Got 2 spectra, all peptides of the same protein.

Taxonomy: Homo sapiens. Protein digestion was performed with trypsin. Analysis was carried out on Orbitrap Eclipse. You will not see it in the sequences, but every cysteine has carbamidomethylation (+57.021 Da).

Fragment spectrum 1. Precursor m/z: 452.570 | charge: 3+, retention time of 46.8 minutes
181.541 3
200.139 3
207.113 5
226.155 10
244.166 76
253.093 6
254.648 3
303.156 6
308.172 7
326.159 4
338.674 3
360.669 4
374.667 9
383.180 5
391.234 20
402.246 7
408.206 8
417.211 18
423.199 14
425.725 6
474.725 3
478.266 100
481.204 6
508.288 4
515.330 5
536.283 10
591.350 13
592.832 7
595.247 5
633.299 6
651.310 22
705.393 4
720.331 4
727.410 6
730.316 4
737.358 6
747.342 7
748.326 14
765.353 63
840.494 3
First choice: GIHDLDNISFPK
Probability: 99%
Fragment ions: 226.155 y2-H2O; 244.166 y2; 253.093 int(HD); 308.172 b3; 326.159 b6^2; 374.667 b7-NH3^2; 383.180 b7^2; 391.234 y3; 423.199 b4; 474.725 b9-NH3^2; 478.266 y4; 481.204 int(HDLD); 508.288 a5; 536.283 b5; 591.350 y5; 633.299 b6-H2O; 651.310 b6; 705.393 y6; 737.358 a7; 747.342 b7-H2O; 748.326 b7-NH3; 765.353 b7

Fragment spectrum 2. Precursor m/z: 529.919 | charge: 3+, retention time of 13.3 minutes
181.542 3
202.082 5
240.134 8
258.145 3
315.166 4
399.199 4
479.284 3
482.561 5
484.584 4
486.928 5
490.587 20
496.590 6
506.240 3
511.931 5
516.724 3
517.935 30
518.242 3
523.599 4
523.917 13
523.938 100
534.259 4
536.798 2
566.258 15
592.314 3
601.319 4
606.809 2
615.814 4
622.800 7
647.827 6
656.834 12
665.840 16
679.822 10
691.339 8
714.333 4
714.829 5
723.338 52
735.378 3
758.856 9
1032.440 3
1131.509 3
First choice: AASNIVQM(+15.99)KDDHDK
Probability: 99%
Fragment ions: 315.166 int(SNI); 399.199 y3; 482.561 y12^3; 506.240 y13^3; 516.724 y8^2; 523.917 p-H2O^3; 534.259 y9-CH4SO^2; 566.258 y9^2; 622.800 y10^2; 647.827 y11-CH4SO^2; 679.822 y11^2; 691.339 y12-CH4SO^2; 714.333 y12-H2O^2; 714.829 y12-NH3^2; 723.338 y12^2; 758.856 y13^2; 1032.440 y8; 1131.509 y9

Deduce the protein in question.
Proteasome subunit beta type-2 (PSMB2, P49721).

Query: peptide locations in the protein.
AASNIVQMKDDHDK (21-34), GIHDLDNISFPK (187-198).

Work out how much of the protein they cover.
Residues covered: 26; residues in the protein: 201; coverage: 13%.